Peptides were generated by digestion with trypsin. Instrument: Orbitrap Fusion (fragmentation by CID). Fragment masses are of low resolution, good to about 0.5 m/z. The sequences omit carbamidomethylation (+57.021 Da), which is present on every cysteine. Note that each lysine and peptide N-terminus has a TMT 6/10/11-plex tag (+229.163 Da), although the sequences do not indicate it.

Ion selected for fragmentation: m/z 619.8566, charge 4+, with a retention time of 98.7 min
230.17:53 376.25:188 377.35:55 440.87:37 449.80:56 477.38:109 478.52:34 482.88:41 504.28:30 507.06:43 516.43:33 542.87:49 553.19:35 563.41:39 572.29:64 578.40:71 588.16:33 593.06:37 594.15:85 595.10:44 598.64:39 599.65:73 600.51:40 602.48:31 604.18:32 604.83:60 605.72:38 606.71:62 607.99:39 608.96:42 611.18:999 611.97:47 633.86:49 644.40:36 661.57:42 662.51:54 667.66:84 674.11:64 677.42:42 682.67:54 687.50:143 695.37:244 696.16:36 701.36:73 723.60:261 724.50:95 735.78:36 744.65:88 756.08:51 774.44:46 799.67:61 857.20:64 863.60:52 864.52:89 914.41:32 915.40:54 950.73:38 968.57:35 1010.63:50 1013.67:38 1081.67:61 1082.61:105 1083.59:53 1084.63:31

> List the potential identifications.
M[Oxidation]QVGGDGVKVPGIDATTK
ID confidence: almost certain, 99%
Other contenders: none in contention

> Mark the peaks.
* 376.25 = y1
* 477.38 = y2
* 578.40 = y3
* 744.65 = y10 2+
* 674.11 = b9 2+
* 723.60 = b10 2+
* 857.20 = b13 2+
* 1013.67 = y8-H2O
* 644.40 = b4-NH3
* 478.52 = y2 iso1

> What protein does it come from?
Neuroblast differentiation-associated protein AHNAK (AHNAK, Q09666), residues 5338 to 5355.

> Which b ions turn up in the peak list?
b9, b10 and b13.